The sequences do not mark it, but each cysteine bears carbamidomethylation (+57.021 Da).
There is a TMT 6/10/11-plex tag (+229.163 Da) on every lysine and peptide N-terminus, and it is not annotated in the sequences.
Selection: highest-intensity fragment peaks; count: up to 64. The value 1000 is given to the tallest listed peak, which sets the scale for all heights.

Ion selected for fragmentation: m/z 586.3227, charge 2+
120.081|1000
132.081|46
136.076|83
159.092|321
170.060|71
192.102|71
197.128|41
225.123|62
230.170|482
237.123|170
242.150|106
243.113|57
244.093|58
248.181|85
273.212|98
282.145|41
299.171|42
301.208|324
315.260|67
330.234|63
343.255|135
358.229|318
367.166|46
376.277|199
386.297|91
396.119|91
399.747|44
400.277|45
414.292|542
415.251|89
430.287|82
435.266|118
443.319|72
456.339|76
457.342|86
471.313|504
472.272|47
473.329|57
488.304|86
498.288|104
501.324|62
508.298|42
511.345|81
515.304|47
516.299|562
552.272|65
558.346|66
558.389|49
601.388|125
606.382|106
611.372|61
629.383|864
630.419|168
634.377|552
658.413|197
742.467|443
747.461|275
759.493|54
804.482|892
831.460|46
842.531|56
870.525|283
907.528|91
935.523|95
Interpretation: QLYLGMFA
How sure: probable, 95%
Modified residues: only the fixed ones
Theoretical neutral mass: 1170.6310 Da
Precursor mass error: -0.1 ppm
Backbone bonds with an ion: 6 of 7
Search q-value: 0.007
From protein: Tetratricopeptide repeat protein 9C (Ttc9c, Q6P5P3)
Location: 164-171
Protein's organism: Rattus norvegicus
Precursor neutral mass: 1170.631 Da
Interpreted peaks:
120.081|1000 <imm(F)>
132.081|46 <unknown>
136.076|83 <imm(Y)>
159.092|321 <unknown>
170.060|71 <unknown>
192.102|71 <unknown>
197.128|41 <unknown>
225.123|62 <unknown>
230.170|482 <cleaved tag>
237.123|170 <y2>
242.150|106 <unknown>
243.113|57 <unknown>
244.093|58 <unknown>
248.181|85 <unknown>
273.212|98 <unknown>
282.145|41 <unknown>
299.171|42 <unknown>
301.208|324 <unknown>
315.260|67 <unknown>
330.234|63 <a1>
343.255|135 <unknown>
358.229|318 <b1>
367.166|46 <unknown>
376.277|199 <unknown>
386.297|91 <unknown>
396.119|91 <unknown>
399.747|44 <unknown>
400.277|45 <unknown>
414.292|542 <unknown>
415.251|89 <unknown>
430.287|82 <unknown>
435.266|118 <unknown>
443.319|72 <a2>
456.339|76 <unknown>
457.342|86 <unknown>
471.313|504 <b2>
472.272|47 <unknown>
473.329|57 <unknown>
488.304|86 <unknown>
498.288|104 <unknown>
501.324|62 <unknown>
508.298|42 <unknown>
511.345|81 <unknown>
515.304|47 <unknown>
516.299|562 <unknown>
552.272|65 <unknown>
558.346|66 <unknown>
558.389|49 <unknown>
601.388|125 <unknown>
606.382|106 <a3>
611.372|61 <unknown>
629.383|864 <unknown>
630.419|168 <unknown>
634.377|552 <b3>
658.413|197 <unknown>
742.467|443 <unknown>
747.461|275 <b4>
759.493|54 <unknown>
804.482|892 <b5>
831.460|46 <unknown>
842.531|56 <unknown>
870.525|283 <unknown>
907.528|91 <a6>
935.523|95 <b6>

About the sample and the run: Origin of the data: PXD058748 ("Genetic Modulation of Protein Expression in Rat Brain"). Organism: Rattus norvegicus. Conditions of this sample: material: whole brain. Protein cleavage by trypsin. Precursors were fragmented using HCD; instrument: Orbitrap Fusion.